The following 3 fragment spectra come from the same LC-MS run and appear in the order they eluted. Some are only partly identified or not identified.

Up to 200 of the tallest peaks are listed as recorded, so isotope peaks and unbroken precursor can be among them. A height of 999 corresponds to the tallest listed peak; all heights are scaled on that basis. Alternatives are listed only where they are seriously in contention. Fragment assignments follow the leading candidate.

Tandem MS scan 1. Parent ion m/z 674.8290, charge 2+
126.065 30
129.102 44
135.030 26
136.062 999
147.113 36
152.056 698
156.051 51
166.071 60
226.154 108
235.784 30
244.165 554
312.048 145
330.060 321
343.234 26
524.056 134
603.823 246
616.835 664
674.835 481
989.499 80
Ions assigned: y1 +K at 147.113, y2 +P at 244.165, y3 +V at 343.234, y1-H2O at 129.102, y2-H2O at 226.154
Peptide: (ac)-ATSPQKS(ph)PSVPK
Conf.: 0.70
Could also be: (ac)-ATSPQKSPS(ph)VPK (prob. 0.10); (ac)-ATS(ph)PQKSPSVPK (prob. 0.05)
Taxon: Homo sapiens

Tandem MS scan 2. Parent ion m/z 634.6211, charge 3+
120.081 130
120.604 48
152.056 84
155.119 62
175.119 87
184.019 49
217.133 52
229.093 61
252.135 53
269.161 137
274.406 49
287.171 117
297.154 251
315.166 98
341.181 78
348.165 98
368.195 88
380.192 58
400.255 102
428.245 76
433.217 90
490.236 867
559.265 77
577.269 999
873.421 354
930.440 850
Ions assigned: y1 +R at 175.119, y5 at 433.217, y6 +G at 490.236, y7 +S at 577.269, b4 at 315.166, b5 +L at 428.245, y9-H3PO4 2+ at 380.192, y11-H3PO4 at 873.421, y12-H3PO4 at 930.440, b4-H2O at 297.154, a4 at 287.171, a5 at 400.255, int(GGGG) at 229.093, F immonium at 120.081
Peptide: GGSLLAGGGGFGGGS(ph)LSGGGGSR
Conf.: 0.90
Formula: C74H121N26O31P
Theoretical neutral mass: 1900.8429 Da
Bond coverage: 6 of 22
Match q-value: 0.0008
Taxon: Homo sapiens

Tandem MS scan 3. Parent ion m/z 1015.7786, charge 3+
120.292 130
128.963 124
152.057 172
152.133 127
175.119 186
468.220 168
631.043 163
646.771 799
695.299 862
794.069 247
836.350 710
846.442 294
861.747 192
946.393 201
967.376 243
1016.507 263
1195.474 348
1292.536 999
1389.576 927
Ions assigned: y1 +R at 175.119, y7 at 836.350, y10 +PMM at 1195.474, y11 +P at 1292.536, y11 2+ at 646.771, y12 +P at 1389.576, y12 2+ at 695.299, int(PAGNQ) at 468.220
Peptide: GAINMGDAFSPAPAGNQGPPPMMGMNMNNR
Conf.: 0.60

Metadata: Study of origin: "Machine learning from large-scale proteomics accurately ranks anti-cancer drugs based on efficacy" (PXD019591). Species of origin: Homo sapiens. Recorded for this sample: material: cancer cell line. The protease used was trypsin. Instrument used: Q Exactive Plus.